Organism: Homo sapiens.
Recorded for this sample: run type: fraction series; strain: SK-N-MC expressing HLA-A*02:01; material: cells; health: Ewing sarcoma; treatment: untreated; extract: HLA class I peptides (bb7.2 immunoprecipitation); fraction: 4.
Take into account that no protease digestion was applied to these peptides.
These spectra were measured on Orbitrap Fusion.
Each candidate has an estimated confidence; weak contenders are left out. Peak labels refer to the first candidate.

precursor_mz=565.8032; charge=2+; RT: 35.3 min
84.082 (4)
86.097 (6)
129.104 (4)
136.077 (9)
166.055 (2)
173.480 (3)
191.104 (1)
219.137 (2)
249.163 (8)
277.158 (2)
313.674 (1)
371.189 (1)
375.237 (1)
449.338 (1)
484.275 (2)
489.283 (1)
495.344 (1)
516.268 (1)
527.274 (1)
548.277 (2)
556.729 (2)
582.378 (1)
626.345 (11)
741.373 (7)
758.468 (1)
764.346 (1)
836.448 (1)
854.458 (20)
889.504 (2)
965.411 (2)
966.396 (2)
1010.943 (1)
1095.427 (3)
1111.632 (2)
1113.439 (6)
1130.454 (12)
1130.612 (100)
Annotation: 219.137 y2; 375.237 y3; 489.283 y4; 626.345 y5; 313.674 y5 2+; 741.373 y6; 371.189 y6 2+; 854.458 y7; 484.275 y8 2+; 277.158 b2; 836.448 y7-H2O; 249.163 a2; 1130.612 precursor; 86.097 immonium L/I; 136.077 immonium Y
Likeliest peptide: YIIDHNRTV (0.99)
Elemental formula: C50H79N15O15; Precursor error: +3.4 ppm; Explained intensity: 75%; Bonds covered: 7 of 8; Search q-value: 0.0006; Protein: KICSTOR complex protein ITFG2 (ITFG2, Q969R8); Position in protein: 333-341; Neutral mass: 1129.592 Da